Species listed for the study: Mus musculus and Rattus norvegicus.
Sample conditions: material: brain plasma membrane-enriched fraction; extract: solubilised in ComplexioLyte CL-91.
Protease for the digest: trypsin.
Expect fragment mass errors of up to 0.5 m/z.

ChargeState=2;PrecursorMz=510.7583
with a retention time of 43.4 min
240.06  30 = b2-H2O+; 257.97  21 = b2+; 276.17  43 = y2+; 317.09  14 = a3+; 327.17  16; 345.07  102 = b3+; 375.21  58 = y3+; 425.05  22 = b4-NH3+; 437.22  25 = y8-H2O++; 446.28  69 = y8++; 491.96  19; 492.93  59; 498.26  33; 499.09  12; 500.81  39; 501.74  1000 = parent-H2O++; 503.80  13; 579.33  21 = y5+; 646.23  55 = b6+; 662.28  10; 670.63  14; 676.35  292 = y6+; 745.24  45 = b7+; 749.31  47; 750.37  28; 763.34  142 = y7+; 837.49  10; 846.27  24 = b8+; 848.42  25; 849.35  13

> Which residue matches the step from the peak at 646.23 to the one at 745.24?
The two peaks differ by 99.01; this matches valine (V), residue mass 99.07.

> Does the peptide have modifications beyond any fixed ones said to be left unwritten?
Yes, namely acetylation on the N-terminus.

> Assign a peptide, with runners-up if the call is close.
(ac)-SQSPGFVTR
How sure: very strong